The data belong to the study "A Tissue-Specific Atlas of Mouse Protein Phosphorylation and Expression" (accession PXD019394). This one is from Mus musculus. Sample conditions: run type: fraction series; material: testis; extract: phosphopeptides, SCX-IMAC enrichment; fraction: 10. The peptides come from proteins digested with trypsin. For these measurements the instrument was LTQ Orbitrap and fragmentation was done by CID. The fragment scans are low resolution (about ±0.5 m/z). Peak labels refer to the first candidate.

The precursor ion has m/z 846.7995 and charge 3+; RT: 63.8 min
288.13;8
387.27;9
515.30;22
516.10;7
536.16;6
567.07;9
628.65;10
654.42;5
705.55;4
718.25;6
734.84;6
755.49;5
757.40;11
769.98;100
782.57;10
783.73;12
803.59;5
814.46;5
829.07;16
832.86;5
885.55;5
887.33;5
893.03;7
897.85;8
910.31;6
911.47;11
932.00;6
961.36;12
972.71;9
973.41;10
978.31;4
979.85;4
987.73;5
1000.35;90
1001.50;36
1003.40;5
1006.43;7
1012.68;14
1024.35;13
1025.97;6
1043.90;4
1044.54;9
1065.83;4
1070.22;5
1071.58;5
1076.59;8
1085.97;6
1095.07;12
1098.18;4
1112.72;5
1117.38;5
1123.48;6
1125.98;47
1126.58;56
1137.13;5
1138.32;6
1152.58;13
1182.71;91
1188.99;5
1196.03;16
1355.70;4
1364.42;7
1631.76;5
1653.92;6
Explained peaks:
mz,ion
288.13,y2 +LR
387.27,y3 +V
515.30,y4 +Q
757.40,y6 +EL
885.55,y7 +Q
972.71,y8 +S
1071.58,y9 +V
769.98,y13^2
911.47,y16^2 +GLL
887.33,b8
1000.35,b9 +L
734.84,b13^2
783.73,b14^2 +V
1653.92,b15 +S
1012.68,b18^2 +QEL
1076.59,b19^2 +Q
1126.58,b20^2 +V
1182.71,b21^2 +L
516.10,y4 iso1
1001.50,b9 iso1
Candidate peptides: {"[-17.0265]-QQLNIHGLLPPC[+57.0215]IVSQELQVLR": "99%"}
Calculated monoisotopic mass: 2537.3788 Da | Explained intensity: 59% | Bond coverage: 11 of 21 | Protein: Malic enzyme (Me1, Q921S3) | Residues: 36-57 | Taxon: Mus musculus